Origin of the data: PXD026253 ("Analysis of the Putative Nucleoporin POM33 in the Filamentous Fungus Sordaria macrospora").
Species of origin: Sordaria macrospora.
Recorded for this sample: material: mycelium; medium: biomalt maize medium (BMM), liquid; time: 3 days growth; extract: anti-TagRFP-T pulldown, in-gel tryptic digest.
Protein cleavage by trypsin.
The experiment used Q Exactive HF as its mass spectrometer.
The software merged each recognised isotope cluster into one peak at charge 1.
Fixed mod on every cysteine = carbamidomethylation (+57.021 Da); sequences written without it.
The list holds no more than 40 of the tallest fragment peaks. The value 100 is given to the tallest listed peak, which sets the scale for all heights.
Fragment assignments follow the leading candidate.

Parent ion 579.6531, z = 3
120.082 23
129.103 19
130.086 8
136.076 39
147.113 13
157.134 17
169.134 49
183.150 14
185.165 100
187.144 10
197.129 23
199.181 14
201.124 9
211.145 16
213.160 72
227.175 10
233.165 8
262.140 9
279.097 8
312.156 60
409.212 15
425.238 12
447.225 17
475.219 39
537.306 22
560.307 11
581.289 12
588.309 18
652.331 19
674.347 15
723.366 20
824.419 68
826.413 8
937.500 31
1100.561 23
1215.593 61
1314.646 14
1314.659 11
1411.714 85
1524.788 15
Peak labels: 147.11 [y1], 262.14 [y2], 409.21 [y3], 537.31 [y4], 652.33 [y5], 723.37 [y6], 824.42 [y7], 937.50 [y8], 1100.56 [y9], 1215.59 [y10], 1314.66 [y11], 1411.71 [y12], 1524.79 [y13], 213.16 [b2], 129.10 [y1-H2O], 130.09 [y1-NH3], 185.17 [a2], 169.13 [internal PV-CO], 183.15 [internal LP-CO], 197.13 [internal PV], 211.15 [internal LP], 279.10 [internal DY], 312.16 [internal PVD], 425.24 [internal LPVD], 475.22 [internal PVDY], 120.08 [immonium F], 136.08 [immonium Y]
Proposed sequence: IVLPVDYITADKFDK
Probability: 0.99
Calculated monoisotopic mass: 1735.9396 Da; Share of listed intensity explained: 84%; Cleavages seen: 13 of 14; Protein match: Phosphoglycerate kinase (SMACR_03048, A0A8S8ZW14); Observed mass: 1735.937 Da; Order taken from the database: I1-V2